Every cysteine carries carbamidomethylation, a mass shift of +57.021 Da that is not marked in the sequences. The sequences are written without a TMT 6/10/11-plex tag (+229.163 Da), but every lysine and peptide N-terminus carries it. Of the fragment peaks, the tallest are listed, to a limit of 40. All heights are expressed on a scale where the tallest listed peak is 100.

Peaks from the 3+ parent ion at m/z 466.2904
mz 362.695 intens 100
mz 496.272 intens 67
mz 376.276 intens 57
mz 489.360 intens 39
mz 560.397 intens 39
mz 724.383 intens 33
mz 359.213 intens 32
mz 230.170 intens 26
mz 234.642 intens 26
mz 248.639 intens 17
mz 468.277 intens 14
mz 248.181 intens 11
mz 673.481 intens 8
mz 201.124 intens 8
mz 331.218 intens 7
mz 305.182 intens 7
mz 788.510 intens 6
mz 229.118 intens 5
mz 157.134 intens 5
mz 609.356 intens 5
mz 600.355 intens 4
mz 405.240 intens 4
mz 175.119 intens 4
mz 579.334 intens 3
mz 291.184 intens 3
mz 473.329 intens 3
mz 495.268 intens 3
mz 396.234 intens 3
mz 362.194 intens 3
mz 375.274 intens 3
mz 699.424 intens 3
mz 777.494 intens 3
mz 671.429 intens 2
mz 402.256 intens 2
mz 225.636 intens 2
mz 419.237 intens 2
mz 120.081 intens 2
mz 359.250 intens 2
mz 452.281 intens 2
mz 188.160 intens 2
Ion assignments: 376.276 -> y1, 489.360 -> y2, 560.397 -> y3, 673.481 -> y4, 788.510 -> y5, 359.213 -> b1, 496.272 -> b2, 248.639 -> b2++, 609.356 -> b3, 305.182 -> b3++, 724.383 -> b4, 362.695 -> b4++, 419.237 -> b5++, 359.250 -> y1-NH3, 331.218 -> a1, 468.277 -> a2, 201.124 -> int. LD-CO, 229.118 -> int. LD, 230.170 -> tag ion
Match: EHLDIAIK (prob. 99%)
Mods: only the fixed ones; Formula: C58[13C]8H111N13[15N]2O17; Backbone bonds with an ion: 7 of 7; Taxon: Homo sapiens; Observed mass: 1395.849 Da; Order taken from the database: none

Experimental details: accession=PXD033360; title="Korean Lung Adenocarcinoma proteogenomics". The sample was obtained from Homo sapiens. Experimental condition: material: lung tissue; clinical group: never-smoker lung adenocarcinoma without EGFR or ALK alteration; extract: tryptic peptides, high-pH reversed-phase fraction, global proteome; fraction: 16. Proteolysis: trypsin. MS/MS on Q Exactive, fragmentation by HCD.